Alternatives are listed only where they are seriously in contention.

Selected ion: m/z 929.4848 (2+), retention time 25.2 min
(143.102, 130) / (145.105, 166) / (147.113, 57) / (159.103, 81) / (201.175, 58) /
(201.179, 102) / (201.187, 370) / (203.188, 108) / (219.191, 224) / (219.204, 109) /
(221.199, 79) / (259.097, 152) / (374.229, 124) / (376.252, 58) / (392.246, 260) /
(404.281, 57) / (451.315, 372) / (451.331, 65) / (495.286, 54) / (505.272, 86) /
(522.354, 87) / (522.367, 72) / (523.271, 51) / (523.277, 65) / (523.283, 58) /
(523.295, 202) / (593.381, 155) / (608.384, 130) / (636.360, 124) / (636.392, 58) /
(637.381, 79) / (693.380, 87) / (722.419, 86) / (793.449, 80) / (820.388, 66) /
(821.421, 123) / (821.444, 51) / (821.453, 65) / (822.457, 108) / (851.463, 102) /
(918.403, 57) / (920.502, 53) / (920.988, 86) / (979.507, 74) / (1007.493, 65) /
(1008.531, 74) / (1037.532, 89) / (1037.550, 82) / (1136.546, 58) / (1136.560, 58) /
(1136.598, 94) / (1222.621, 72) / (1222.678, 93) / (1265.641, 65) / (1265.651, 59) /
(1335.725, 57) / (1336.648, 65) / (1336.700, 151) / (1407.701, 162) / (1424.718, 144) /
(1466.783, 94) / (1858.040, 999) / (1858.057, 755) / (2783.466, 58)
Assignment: (itraq8)-SMLGQWEEAAK(itraq8) (confidence 99%)
Modified residues: an iTRAQ 8-plex tag on the N-terminus and an iTRAQ 8-plex tag on K11; Molecular formula: C68[13C]14H132N20[15N]2O24S; Precursor mass error: -19.7 ppm; Bonds covered: 10 of 10; Neutral mass: 1856.955 Da; Order taken from the database: none
Marked peaks: b1 (392.25), y1 (451.32), a2 (495.29), b2-18 (505.27), y2 (522.35), b2 (523.28), y3 (593.38), a3 (608.38), b3 (636.36), b4 (693.38), y4 (722.42), a5 (793.45), b5 (821.45), y5 (851.46), precursor-18(2+) (920.50), precursor-17(2+) (920.99), b6 (1007.49), y6 (1037.55), b7 (1136.56), y8 (1222.62), b8 (1265.64), y9 (1335.73), b9 (1336.65), b10 (1407.70), y10 (1466.78)

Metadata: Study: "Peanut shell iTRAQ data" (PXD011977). Origin (species): Arachis hypogaea. Sample details: run type: fraction series; material: shell; extract: high-pH reversed-phase peptide fraction; itraq channels: mixed treatment conditions. Digested with trypsin. Note that the instrument was TripleTOF 5600.